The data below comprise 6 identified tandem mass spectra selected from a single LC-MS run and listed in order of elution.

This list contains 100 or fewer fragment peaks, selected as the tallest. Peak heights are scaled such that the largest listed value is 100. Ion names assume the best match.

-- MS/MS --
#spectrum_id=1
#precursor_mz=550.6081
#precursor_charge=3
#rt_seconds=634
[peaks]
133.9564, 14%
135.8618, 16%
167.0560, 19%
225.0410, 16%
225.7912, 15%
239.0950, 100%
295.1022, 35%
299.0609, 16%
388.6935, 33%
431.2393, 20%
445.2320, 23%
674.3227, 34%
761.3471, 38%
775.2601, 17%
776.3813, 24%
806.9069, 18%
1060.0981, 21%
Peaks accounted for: 431.24 is y3; 674.32 is y6; 761.35 is y7; 776.38 is b7; 388.69 is b7++; 445.23 is b8++
Candidates:
#1 ADHRPAQLSGGEQQR (prob. 0.90)
Explained intensity: 38%; Species: Paracoccus denitrificans; Precursor neutral mass: 1648.802 Da

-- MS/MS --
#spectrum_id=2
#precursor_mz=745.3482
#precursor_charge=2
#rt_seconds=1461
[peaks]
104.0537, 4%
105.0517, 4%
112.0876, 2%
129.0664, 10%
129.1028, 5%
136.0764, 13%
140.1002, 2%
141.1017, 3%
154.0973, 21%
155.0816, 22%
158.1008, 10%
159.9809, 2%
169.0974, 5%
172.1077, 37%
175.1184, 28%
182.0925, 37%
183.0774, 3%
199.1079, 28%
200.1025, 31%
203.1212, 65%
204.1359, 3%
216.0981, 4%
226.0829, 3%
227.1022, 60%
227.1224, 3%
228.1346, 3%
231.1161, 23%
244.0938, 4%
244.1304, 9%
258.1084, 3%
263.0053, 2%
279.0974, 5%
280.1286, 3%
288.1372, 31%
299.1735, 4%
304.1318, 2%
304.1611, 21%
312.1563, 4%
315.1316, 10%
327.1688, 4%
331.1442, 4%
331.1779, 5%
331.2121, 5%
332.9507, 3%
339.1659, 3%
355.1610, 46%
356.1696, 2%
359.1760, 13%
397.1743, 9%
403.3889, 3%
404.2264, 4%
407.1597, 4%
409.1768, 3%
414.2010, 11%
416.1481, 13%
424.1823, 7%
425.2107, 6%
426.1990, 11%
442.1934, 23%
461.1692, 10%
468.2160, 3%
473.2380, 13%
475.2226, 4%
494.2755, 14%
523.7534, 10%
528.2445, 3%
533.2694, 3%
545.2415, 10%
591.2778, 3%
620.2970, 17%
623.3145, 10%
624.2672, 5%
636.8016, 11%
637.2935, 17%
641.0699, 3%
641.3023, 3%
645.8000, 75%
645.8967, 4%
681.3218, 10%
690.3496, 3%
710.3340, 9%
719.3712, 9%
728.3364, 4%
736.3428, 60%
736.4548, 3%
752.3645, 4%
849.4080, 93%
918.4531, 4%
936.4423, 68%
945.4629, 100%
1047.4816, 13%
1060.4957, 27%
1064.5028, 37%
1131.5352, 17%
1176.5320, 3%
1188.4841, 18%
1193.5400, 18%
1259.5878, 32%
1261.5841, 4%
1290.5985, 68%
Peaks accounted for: 175.12 is y1; 331.21 is y3; 494.28 is y4; 623.31 is y5; 752.36 is y6; 849.41 is y7; 425.21 is y7++; 936.44 is y8; 1064.50 is y9; 1193.54 is y10; 1290.60 is y11; 645.80 is y11++; 681.32 is y12++; 200.10 is b2; 426.20 is b4; 1047.48 is y9-NH3; 523.75 is y9-H2O++; 1176.53 is y10-NH3; 636.80 is y11-H2O++; 637.29 is y11-NH3++; 182.09 is b2-H2O; 183.08 is b2-NH3; 280.13 is b3-NH3; 409.18 is b4-NH3; 624.27 is b6-NH3; 172.11 is a2; 736.34 is p-H2O++; 141.10 is internal AP-CO; 169.10 is internal AP; 199.11 is internal PE-CO; 216.10 is internal QS; 227.10 is internal PE; 258.11 is internal EQ; 355.16 is internal PEQ; 442.19 is internal PEQS; 112.09 is Imm-R-NH3; 136.08 is Imm-Y
Candidates:
#1 QAPEQSPEEYGVR (prob. 0.99)
Explained intensity: 57%; Species: Paracoccus denitrificans; Precursor neutral mass: 1488.682 Da

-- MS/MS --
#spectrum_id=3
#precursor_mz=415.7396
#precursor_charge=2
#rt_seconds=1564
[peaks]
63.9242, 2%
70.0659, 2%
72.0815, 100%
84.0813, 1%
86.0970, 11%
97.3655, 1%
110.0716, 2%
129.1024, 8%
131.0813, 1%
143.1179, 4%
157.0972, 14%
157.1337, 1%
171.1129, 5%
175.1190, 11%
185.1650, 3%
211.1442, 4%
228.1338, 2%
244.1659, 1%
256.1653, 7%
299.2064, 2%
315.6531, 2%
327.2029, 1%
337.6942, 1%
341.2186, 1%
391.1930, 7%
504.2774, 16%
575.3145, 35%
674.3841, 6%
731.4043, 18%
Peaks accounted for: 175.12 is y1; 391.19 is y3; 504.28 is y4; 575.31 is y5; 674.38 is y6; 337.69 is y6++; 731.40 is y7; 157.10 is b2; 256.17 is b3; 327.20 is b4; 129.10 is a2; 299.21 is a4; 143.12 is internal VA-CO; 171.11 is internal VA; 228.13 is internal GVA; 341.22 is internal GVAL; 72.08 is Imm-V; 86.10 is Imm-L/I
Candidates:
#1 VGVALTDR (prob. 0.99)
Explained intensity: 93%; Species: Paracoccus denitrificans; Precursor neutral mass: 829.465 Da

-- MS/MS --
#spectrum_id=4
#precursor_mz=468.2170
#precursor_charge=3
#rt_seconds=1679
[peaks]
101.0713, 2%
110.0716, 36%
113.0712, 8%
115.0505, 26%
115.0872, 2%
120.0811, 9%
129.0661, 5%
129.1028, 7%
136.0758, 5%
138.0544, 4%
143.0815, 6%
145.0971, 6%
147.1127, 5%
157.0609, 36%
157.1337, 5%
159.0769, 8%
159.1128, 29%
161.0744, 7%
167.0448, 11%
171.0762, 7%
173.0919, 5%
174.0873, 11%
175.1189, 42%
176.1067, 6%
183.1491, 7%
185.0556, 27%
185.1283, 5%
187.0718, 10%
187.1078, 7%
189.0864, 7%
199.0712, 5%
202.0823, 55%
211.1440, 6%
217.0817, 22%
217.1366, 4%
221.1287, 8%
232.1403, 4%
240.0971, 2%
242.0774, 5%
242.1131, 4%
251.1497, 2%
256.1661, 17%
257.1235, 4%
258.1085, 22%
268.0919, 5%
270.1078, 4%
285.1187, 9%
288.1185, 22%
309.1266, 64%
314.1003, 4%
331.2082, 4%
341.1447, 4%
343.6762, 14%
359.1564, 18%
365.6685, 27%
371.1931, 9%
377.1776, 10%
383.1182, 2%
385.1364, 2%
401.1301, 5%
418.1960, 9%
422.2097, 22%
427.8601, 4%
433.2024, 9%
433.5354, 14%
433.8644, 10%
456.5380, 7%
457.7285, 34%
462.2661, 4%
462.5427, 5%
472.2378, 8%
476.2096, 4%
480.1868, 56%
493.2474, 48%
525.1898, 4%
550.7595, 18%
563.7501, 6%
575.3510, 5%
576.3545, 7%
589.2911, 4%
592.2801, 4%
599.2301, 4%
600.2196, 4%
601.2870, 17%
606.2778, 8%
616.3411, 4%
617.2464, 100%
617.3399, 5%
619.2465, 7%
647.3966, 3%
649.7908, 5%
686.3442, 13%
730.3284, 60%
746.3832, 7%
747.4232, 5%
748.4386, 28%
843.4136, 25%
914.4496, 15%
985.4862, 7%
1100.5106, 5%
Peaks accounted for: 175.12 is y1; 377.18 is y3; 480.19 is y4; 617.25 is y5; 309.13 is y5++; 730.33 is y6; 365.67 is y6++; 843.41 is y7; 422.21 is y7++; 914.45 is y8; 457.73 is y8++; 985.49 is y9; 493.25 is y9++; 1100.51 is y10; 550.76 is y10++; 601.29 is y11++; 202.08 is b2; 599.23 is y5-H2O; 600.22 is y5-NH3; 592.28 is y11-H2O++; 649.79 is y12-NH3++; 185.06 is b2-NH3; 285.12 is b3-H2O; 401.13 is b4-NH3; 174.09 is a2; 462.54 is p-NH3+++; 115.09 is internal AA-CO; 143.08 is internal AA; 157.13 is internal AL-CO; 159.08 is internal DA-CO; 185.13 is internal AL; 187.07 is internal DA; 189.09 is internal TD-CO; 199.07 is internal TD-H2O; 217.08 is internal TD; 251.15 is internal LH; 256.17 is internal AAL; 258.11 is internal DAA; 270.11 is internal TDA-H2O; 288.12 is internal TDA; 359.16 is internal TDAA; 371.19 is internal DAAL; 110.07 is Imm-H
Candidates:
#1 SNTDAALLHCSDR (prob. 0.90)
Species: Paracoccus denitrificans; Precursor neutral mass: 1401.629 Da

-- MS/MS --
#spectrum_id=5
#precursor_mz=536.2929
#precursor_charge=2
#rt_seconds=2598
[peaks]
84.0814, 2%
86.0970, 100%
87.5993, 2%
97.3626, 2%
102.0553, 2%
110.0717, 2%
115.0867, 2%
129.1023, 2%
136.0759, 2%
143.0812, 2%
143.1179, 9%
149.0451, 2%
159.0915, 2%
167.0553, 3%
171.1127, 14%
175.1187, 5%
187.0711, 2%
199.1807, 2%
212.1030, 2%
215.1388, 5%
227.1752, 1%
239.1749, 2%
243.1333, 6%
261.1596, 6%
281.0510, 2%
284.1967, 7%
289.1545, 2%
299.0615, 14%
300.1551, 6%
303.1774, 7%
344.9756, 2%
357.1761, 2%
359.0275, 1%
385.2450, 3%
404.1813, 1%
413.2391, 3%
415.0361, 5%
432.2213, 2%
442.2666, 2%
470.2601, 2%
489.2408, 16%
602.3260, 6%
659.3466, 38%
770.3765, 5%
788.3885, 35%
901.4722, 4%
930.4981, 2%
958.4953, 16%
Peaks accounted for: 175.12 is y1; 303.18 is y2; 432.22 is y3; 489.24 is y4; 602.33 is y5; 659.35 is y6; 788.39 is y7; 901.47 is y8; 958.50 is y9; 171.11 is b2; 284.20 is b3; 413.24 is b4; 470.26 is b5; 770.38 is y7-H2O; 143.12 is a2; 385.25 is a4; 442.27 is a5; 187.07 is internal EG; 215.14 is internal IE-CO; 243.13 is internal IE; 300.16 is internal GIE; 357.18 is internal GIEG; 86.10 is Imm-L/I; 102.06 is Imm-E
Candidates:
#1 LGIEGLGEQR (prob. 0.99)
Explained intensity: 82%; Species: Paracoccus denitrificans; Precursor neutral mass: 1070.571 Da

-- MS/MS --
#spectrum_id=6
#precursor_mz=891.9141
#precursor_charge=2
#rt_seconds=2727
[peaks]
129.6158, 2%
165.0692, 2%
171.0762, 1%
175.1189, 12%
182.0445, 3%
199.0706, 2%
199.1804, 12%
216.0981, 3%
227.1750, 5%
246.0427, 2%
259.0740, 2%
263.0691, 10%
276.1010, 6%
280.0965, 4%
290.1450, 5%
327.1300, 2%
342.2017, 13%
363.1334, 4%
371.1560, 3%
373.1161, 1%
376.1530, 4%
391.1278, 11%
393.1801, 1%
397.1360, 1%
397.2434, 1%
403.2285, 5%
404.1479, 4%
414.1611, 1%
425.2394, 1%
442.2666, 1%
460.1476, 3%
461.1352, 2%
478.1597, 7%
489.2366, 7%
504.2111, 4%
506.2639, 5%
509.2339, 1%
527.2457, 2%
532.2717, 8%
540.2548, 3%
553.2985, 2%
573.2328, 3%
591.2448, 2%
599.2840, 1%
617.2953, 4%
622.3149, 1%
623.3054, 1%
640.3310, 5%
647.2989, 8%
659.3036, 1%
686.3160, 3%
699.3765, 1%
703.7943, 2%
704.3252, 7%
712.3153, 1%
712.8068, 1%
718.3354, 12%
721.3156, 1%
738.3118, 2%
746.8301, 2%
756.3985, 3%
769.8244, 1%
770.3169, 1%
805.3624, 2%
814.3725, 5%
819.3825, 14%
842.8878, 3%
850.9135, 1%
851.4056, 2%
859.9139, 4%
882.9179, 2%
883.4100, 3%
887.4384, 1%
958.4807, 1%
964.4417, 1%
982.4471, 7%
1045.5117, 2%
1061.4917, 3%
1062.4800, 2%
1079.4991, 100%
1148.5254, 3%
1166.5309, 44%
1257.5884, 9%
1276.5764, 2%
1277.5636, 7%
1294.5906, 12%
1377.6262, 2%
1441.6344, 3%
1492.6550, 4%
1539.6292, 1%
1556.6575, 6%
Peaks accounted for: 175.12 is y1; 290.15 is y2; 403.23 is y3; 532.27 is y4; 647.30 is y5; 718.34 is y6; 819.38 is y7; 982.45 is y8; 1079.50 is y9; 540.25 is y9++; 1166.53 is y10; 1294.59 is y11; 1441.63 is y12; 721.32 is y12++; 1556.66 is y13; 227.18 is b2; 342.20 is b3; 489.24 is b4; 617.30 is b5; 704.33 is b6; 964.44 is b8; 1061.49 is y9-H2O; 1062.48 is y9-NH3; 1148.53 is y10-H2O; 1276.58 is y11-H2O; 1277.56 is y11-NH3; 1377.63 is y12-CH4SO; 712.32 is y12-H2O++; 712.81 is y12-NH3++; 1492.66 is y13-CH4SO; 1539.63 is y13-NH3; 769.82 is y13-H2O++; 770.32 is y13-NH3++; 425.24 is b4-CH4SO; 553.30 is b5-CH4SO; 599.28 is b5-H2O; 640.33 is b6-CH4SO; 686.32 is b6-H2O; 199.18 is a2; 859.91 is p-CH4SO++; 216.10 is internal QS; 263.07 is internal DM[Oxidation]; 276.10 is internal M[Oxidation]Q; 363.13 is internal M[Oxidation]QS; 376.15 is internal LDM[Oxidation]; 391.13 is internal DM[Oxidation]Q; 478.16 is internal DM[Oxidation]QS; 504.21 is internal LDM[Oxidation]Q
Candidates:
#1 LLDM[Oxidation]QSPYTADEIDR (prob. 0.99)
Explained intensity: 80%; Species: Paracoccus denitrificans; Precursor neutral mass: 1781.814 Da
Apparently also in the isolation window: VGPGTDPDSAMGPLANER/2 at m/z 892.42, with 527.25 is b6; 699.38 is y6; 756.40 is y7; 887.44 is y8; 958.48 is y9; 1045.51 is y10; 1257.59 is y12

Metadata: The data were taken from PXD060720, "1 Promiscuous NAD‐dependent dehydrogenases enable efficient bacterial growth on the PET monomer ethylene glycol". Derived from Paracoccus denitrificans SD1. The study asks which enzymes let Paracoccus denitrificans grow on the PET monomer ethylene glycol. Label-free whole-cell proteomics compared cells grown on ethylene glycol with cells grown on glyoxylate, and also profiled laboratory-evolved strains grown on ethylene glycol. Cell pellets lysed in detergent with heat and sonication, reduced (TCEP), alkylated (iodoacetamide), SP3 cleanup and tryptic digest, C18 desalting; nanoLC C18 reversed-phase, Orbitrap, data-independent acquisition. Conditions of this sample: material: cells. Enzymatic digestion was performed using trypsin. MS2 spectra: HCD, acquired on Orbitrap Exploris 480.